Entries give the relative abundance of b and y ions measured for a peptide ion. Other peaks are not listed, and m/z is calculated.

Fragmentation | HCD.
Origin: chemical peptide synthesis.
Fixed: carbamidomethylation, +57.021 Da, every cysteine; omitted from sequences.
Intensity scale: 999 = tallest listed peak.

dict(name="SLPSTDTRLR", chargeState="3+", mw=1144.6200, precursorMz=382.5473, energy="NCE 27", MZ=[175.119, 201.123, 273.180, 381.217, 424.733, 429.719, 473.259, 545.352], I=[30, 70, 300, 50, 210, 20, 999, 30], assignment=["y1+", "b2+", "y4++", "y6++", "y7++", "b8++", "y8++", "y4+"])

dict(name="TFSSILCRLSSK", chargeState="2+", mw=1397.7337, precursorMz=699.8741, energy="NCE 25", MZ=[147.113, 234.145, 249.123, 321.177, 336.155, 423.187, 434.261, 483.247, 488.784, 532.300, 536.271, 575.816, 583.305, 590.362, 626.821, 649.356, 750.393, 863.477, 965.487, 976.561, 1063.593, 1078.571, 1150.625, 1165.603, 1252.635], I=[170, 310, 460, 230, 110, 80, 80, 30, 30, 180, 60, 999, 30, 120, 20, 330, 450, 689, 90, 170, 240, 140, 609, 260, 160], assignment=["y1+", "y2+", "b2+", "y3+", "b3+", "b4+", "y4+", "b8++", "y8++", "y9++", "b5+", "y10++", "b10++", "y5+", "b11++", "b6+", "y6+", "y7+", "b8+", "y8+", "y9+", "b9+", "y10+", "b10+", "b11+"])

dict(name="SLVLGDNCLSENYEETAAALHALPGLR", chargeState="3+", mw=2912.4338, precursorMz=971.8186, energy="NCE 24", MZ=[175.119, 201.123, 300.192, 382.232, 413.276, 442.277, 470.297, 474.293, 509.811, 545.330, 555.361, 585.324, 595.854, 626.398, 660.375, 699.367, 724.896, 763.457, 806.428, 859.398, 863.450, 876.541, 927.971, 947.578, 971.487, 972.482, 1018.616, 1028.029, 1059.514, 1089.653, 1108.044, 1165.066, 1190.700, 1222.579, 1251.090, 1307.632, 1319.743, 1357.166], I=[32, 414, 808, 32, 159, 202, 42, 21, 21, 11, 74, 53, 21, 85, 21, 42, 32, 128, 32, 53, 106, 53, 128, 42, 393, 999, 42, 202, 21, 21, 117, 117, 32, 117, 468, 181, 21, 21], assignment=["y1+", "b2+", "b3+", "y7++", "b4+", "y4+", "b5+", "y9++", "y10++", "y11++", "y5+", "b6+", "y12++", "y6+", "y13++", "b7+", "y14++", "y7+", "y15++", "b8+", "y16++", "y8+", "y17++", "y9+", "y18++", "b9+", "y10+", "y19++", "b10+", "y11+", "y20++", "y21++", "y12+", "y22++", "y23++", "y24++", "y13+", "y25++"])

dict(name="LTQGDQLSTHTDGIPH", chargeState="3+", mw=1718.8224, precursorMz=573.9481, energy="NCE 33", MZ=[156.077, 215.139, 253.130, 388.688, 423.235, 439.212, 482.728, 538.262, 539.270, 603.299, 639.310, 660.813, 689.323, 753.353, 776.369, 803.876, 877.416, 964.448, 1077.532, 1354.623], I=[310, 160, 999, 50, 40, 30, 100, 20, 50, 20, 40, 20, 100, 20, 30, 10, 20, 40, 10, 20], assignment=["y1+", "b2+", "y2+", "y7++", "y4+", "y8++", "y9++", "y5+", "y10++", "y11++", "y6+", "y12++", "y13++", "y14++", "y7+", "y15++", "y8+", "y9+", "y10+", "b13+"])

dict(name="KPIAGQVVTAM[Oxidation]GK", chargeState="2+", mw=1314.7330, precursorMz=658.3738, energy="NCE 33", MZ=[147.113, 204.134, 226.155, 339.239, 351.170, 410.276, 422.207, 447.774, 467.298, 523.254, 594.326, 595.356, 622.323, 694.425, 721.391, 793.493, 849.450, 894.541, 906.471, 965.578, 977.508, 1090.593, 1112.613, 1169.635, 1187.645], I=[402, 765, 597, 765, 636, 571, 337, 52, 52, 675, 869, 208, 454, 285, 298, 272, 130, 195, 584, 285, 999, 389, 104, 78, 493], assignment=["y1+", "y2+", "b2+", "b3+", "y3+", "b4+", "y4+", "b9++", "b5+", "y5+", "y12++", "b6+", "y6+", "b7+", "y7+", "b8+", "y8+", "b9+", "y9+", "b10+", "y10+", "y11+", "b11+", "b12+", "y12+"])

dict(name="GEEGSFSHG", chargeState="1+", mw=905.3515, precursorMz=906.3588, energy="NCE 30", MZ=[187.071, 213.098, 300.130, 447.199, 460.167, 534.231, 591.252, 720.295, 831.327], I=[100, 999, 789, 210, 70, 160, 290, 180, 240], assignment=["b2+", "y2+", "y3+", "y4+", "b5+", "y5+", "y6+", "y7+", "b8+"])

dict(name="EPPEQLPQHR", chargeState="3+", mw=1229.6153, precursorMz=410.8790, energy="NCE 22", MZ=[175.119, 227.103, 269.148, 312.178, 325.690, 389.720, 440.236, 454.241, 502.767, 537.289, 650.373, 778.432, 907.474], I=[10, 50, 60, 10, 40, 30, 20, 60, 999, 140, 30, 50, 10], assignment=["y1+", "b2+", "y4++", "y2+", "y5++", "y6++", "y3+", "y7++", "y8++", "y4+", "y5+", "y6+", "y7+"])

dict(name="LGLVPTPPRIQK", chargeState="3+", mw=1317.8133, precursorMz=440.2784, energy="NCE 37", MZ=[147.113, 171.113, 284.197, 321.208, 369.735, 420.259, 468.785, 544.357, 641.409, 738.462, 839.510, 936.562], I=[30, 699, 190, 30, 679, 50, 40, 30, 410, 999, 170, 380], assignment=["y1+", "b2+", "b3+", "y5++", "y6++", "y7++", "y8++", "y4+", "y5+", "y6+", "y7+", "y8+"])

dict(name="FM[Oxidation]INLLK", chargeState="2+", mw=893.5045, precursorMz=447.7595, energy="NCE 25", MZ=[147.113, 260.197, 295.111, 373.281, 374.225, 408.195, 487.324, 522.238, 600.408, 635.322, 747.443], I=[280, 110, 290, 50, 50, 50, 180, 70, 999, 150, 380], assignment=["y1+", "y2+", "b2+", "y3+", "y6++", "b3+", "y4+", "b4+", "y5+", "b5+", "y6+"])